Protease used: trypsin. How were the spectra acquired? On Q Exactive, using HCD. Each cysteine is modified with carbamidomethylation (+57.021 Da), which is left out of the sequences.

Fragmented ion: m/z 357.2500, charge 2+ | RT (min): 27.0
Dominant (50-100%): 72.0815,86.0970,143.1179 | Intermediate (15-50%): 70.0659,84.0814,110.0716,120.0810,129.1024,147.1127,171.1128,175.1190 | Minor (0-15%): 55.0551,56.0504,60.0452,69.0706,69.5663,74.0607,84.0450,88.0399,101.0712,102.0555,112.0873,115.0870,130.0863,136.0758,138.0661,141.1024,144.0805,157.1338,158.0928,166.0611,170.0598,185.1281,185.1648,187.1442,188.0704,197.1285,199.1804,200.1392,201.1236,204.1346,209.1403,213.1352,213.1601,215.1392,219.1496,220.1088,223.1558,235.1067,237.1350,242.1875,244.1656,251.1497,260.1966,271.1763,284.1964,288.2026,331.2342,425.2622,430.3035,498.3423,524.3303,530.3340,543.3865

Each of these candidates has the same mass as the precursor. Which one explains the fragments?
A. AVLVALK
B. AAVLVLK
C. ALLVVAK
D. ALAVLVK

Selected: A, AVLVALK.

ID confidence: 90%
Peak labels: imm V 72.08 | imm K-NH3 84.08 | imm L/I 86.10 | y1-H2O 129.10 | y1-NH3 130.09 | a2 143.12 | y1 147.11 | int AL-CO 157.13 | b2 171.11 | int AL 185.13 | int VL-CO 185.16 | int VL 213.16 | y2-H2O 242.19 | y2 260.20 | b3 284.20 | y3 331.23 | y4 430.30 | y5 543.39